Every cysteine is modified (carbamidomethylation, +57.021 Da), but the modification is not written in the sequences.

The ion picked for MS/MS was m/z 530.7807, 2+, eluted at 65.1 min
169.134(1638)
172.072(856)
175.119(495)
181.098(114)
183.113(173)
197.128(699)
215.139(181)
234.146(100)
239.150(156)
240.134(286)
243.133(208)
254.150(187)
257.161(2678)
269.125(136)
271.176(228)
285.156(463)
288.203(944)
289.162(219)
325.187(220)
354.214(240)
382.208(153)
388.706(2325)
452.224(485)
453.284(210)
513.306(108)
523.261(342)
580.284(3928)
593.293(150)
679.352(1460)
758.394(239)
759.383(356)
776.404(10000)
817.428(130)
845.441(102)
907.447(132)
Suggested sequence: GGGLPVGAYGGR
ID confidence: 99%
Mods: none
Explained intensity: 88%
Cleavages seen: 8 of 11
Taxon: Aquifex aeolicus
Explained peaks:
169.134(1638) "internal PV-CO"
172.072(856) "b3"
175.119(495) "y1"
181.098(114) "?"
183.113(173) "?"
197.128(699) "internal PV"
215.139(181) "?"
234.146(100) "?"
239.150(156) "?"
240.134(286) "?"
243.133(208) "?"
254.150(187) "internal PVG"
257.161(2678) "a4"
269.125(136) "?"
271.176(228) "?"
285.156(463) "b4"
288.203(944) "?"
289.162(219) "y3"
325.187(220) "internal GGLP"
354.214(240) "a5"
382.208(153) "b5"
388.706(2325) "y8 2+"
452.224(485) "y4"
453.284(210) "?"
513.306(108) "?"
523.261(342) "y5"
580.284(3928) "y6"
593.293(150) "?"
679.352(1460) "y7"
758.394(239) "?"
759.383(356) "y8-NH3"
776.404(10000) "y8"
817.428(130) "?"
845.441(102) "?"
907.447(132) "?"

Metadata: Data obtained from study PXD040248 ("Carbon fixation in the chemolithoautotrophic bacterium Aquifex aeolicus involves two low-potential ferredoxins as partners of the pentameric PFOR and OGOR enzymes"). Species of origin: Aquifex aeolicus. Conditions of this sample: strain: VF5; material: cells; medium: SME mineral medium with thiosulfate under H2/CO2; time: late exponential phase; extract: total protein extract (5% SDS), S-Trap digestion. Digestion protease: trypsin. MS instrument: Q Exactive | fragmentation: HCD.